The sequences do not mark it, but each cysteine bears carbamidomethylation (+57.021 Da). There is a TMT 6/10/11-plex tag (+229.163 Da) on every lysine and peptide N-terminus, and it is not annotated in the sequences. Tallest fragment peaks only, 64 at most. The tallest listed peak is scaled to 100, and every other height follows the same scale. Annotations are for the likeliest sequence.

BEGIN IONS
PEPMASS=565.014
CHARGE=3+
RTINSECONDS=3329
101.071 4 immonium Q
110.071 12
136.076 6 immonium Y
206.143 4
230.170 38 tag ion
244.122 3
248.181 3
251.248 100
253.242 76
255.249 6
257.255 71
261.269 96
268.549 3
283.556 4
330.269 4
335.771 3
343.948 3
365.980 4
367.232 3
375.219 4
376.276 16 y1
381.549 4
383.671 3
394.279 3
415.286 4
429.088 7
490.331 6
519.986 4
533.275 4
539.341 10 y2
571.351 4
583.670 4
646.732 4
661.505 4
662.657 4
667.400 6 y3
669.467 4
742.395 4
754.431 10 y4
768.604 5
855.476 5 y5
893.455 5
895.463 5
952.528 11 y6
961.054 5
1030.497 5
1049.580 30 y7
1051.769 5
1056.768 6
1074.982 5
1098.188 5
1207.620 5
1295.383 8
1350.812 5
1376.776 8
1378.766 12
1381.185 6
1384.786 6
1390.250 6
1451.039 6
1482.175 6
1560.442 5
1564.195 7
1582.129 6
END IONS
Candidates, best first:
1. GKPPTSQYK | very likely, 90%
PTMs: only the fixed ones
Formula: C69[13C]12H132N15[15N]3O20
Calculated monoisotopic mass: 1692.0179 Da
Explained intensity: 19%
Bonds covered: 7 of 8
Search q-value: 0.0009
Neutral mass: 1692.020 Da
Order not shown by the fragments: G1-K2

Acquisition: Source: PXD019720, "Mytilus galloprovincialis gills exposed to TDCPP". The sample material stems from Mytilus galloprovincialis. Sample details: run type: fraction series; material: gills; mixed conditions: control, solvent control (acetone) and TDCPP 10 µg/L at 7 and 28 days; extract: high pH reversed-phase peptide fraction; fraction: fraction 7. Digested with trypsin. The mass spectrometer was LTQ Orbitrap Elite.